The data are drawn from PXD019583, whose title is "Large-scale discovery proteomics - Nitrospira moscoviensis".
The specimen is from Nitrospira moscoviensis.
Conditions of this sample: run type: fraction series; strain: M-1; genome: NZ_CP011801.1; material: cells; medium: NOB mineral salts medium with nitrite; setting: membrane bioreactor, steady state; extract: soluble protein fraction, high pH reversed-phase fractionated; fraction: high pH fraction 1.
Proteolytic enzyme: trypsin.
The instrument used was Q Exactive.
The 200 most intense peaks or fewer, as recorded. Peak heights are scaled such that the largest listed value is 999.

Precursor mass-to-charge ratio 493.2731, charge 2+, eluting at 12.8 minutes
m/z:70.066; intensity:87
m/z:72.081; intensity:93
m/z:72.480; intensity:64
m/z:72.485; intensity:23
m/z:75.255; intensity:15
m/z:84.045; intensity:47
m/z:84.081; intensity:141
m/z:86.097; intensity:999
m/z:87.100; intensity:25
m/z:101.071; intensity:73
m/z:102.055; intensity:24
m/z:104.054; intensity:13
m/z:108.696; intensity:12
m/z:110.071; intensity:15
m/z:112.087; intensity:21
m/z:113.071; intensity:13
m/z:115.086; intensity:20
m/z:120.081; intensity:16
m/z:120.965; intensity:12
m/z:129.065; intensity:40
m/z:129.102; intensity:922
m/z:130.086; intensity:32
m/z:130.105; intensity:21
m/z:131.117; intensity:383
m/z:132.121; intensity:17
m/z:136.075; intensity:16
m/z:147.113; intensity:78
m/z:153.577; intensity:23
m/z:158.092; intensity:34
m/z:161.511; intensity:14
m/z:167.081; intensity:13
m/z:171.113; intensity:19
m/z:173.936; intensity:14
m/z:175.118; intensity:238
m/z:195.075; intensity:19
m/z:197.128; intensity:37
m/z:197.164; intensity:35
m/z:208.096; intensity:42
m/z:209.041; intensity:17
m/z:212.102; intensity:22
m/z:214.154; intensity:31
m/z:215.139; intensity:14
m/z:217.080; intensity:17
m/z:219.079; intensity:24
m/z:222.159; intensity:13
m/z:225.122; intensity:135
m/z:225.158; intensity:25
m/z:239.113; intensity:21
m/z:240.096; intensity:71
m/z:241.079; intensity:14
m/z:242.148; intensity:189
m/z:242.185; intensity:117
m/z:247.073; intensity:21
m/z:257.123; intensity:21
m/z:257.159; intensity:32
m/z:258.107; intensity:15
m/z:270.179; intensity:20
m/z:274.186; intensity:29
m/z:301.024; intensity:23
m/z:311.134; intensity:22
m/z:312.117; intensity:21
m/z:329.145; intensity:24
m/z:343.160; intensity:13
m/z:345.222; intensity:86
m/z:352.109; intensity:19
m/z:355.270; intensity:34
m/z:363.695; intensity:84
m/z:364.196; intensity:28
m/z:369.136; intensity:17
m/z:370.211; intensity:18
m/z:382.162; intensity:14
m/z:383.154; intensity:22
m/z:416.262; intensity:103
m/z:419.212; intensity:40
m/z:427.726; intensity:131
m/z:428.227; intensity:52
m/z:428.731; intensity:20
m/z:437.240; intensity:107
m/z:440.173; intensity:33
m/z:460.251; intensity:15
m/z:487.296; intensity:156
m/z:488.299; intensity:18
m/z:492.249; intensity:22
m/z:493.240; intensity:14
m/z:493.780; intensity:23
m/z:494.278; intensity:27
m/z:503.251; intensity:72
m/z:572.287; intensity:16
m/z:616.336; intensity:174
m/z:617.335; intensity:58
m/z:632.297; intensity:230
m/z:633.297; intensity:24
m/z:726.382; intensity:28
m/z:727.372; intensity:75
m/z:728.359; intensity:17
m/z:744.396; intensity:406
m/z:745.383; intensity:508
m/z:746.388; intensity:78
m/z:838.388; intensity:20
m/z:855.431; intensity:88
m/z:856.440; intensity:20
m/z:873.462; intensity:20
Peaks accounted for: y1 at 175.118 | y2 at 274.186 | y3 at 345.222 | y4 at 416.262 | y5 at 487.296 | y6 at 616.336 | y7 at 744.396 | b2 at 242.148 | y1-NH3 at 158.092 | y2-NH3 at 257.159 | y7-H2O at 726.382 | y7-NH3 at 727.372 | y7-H2O^2 at 363.695 | y8-NH3 at 855.431 | y8-H2O^2 at 427.726 | b2-NH3 at 225.122 | a2 at 214.154 | internal-AV at 171.113 | internal-QE-H2O at 240.096 | internal-QQ at 257.123 | internal-QE at 258.107 | internal-QEA-H2O at 311.134 | internal-QEA at 329.145 | internal-EAAA at 343.160 | immonium V at 72.081 | immonium E-H2O at 84.045 | immonium L/I at 86.097 | immonium Q at 101.071 | immonium E at 102.055 | immonium R-NH3 at 112.087 | immonium L/I isotope at 87.100 | y7-H2O^2 isotope at 364.196 | y8-H2O^2 isotope at 428.227 | y8-H2O^2 2nd isotope at 428.731 | y5 isotope at 488.299 | y6 isotope at 617.335 | y8-NH3 isotope at 856.440
Call: LQQEAAAVR 0.99
Modified residues: none
Molecular formula: C41H72N14O14
Monoisotopic mass: 984.5352 Da
Error: -3.6 ppm
Intensity explained: 49%
Backbone bonds with an ion: 7 of 8
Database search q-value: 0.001
Protein: Putative transmembrane signal transduction receptor and sigma-54 dependent response regulator (NITMOv2_0792, A0A0K2G9E2)
Species: Nitrospira moscoviensis
Measured neutral mass: 984.532 Da